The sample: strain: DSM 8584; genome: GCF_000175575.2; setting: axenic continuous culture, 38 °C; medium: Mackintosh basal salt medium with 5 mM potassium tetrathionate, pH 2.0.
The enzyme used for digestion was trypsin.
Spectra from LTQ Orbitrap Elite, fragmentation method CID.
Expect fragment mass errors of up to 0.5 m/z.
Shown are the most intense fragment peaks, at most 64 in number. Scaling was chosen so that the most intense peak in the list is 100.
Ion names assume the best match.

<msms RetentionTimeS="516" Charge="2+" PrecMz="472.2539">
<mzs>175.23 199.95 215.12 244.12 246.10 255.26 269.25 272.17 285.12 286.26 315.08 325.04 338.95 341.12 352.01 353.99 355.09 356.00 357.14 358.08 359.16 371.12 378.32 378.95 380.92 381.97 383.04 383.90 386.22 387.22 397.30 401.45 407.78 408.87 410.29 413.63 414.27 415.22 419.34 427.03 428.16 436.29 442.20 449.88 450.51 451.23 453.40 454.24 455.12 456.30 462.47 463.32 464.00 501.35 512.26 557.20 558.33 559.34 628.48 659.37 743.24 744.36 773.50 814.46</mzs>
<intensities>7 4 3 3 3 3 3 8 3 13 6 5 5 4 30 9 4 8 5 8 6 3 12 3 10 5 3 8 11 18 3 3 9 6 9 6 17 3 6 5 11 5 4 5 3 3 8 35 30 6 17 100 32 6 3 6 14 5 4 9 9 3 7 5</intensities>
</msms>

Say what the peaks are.
y1 at 175.23 | y2 at 246.10 | b3 at 285.12 | y8-H2O(2+) at 378.32 | b4 at 386.22 | y8(2+) at 387.22 | y4-NH3 at 397.30 | y4 at 414.27 | precursor-H2O(2+) at 463.32 | y5 at 501.35 | b6-H2O at 512.26 | y6 at 558.33 | y6 M+1 at 559.34 | y7 at 659.37 | y8 at 773.50

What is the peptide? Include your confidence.
VANTGSPAAR 99%

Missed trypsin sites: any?
None were missed.